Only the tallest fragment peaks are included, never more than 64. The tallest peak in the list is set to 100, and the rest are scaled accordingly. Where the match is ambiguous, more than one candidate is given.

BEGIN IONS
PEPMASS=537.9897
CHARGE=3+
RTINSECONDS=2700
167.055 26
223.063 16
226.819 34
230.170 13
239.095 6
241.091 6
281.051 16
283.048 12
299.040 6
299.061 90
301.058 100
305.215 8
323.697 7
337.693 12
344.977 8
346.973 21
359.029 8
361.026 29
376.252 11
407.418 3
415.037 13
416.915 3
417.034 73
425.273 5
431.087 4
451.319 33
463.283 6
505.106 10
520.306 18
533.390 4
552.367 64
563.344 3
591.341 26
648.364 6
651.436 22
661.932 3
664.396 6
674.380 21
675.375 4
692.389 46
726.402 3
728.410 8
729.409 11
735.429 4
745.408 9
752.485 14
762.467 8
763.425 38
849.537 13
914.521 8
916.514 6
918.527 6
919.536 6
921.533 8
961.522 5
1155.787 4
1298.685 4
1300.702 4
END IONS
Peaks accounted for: 451.319 [y1+] | 552.367 [y2+] | 651.436 [y3+] | 752.485 [y4+] | 849.537 [y5+] | 425.273 [y5++] | 376.252 [b1+] | 463.283 [b2+] | 520.306 [b3+] | 591.341 [b4+] | 692.389 [b5+] | 763.425 [b6+] | 961.522 [b8+] | 674.380 [b5-H2O+] | 745.408 [b6-H2O+] | 563.344 [a4+] | 664.396 [a5+] | 735.429 [a6+] | 305.215 [intact tag]
Top candidate: [TMTpro]-ASGATAPTVTK[TMTpro]
Confidence: 99%
Alternatives: none in contention
Mods: a TMTpro tag on the N-terminus and a TMTpro tag on K11
Monoisotopic mass: 1610.9489 Da
Precursor error: -1.0 ppm
Bonds covered: 10 of 10
Species: Bdellovibrio bacteriovorus
Observed mass: 1610.947 Da

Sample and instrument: Origin (species): Bdellovibrio bacteriovorus HD100. Protein digestion was performed with trypsin. Instrument = Orbitrap Fusion Lumos.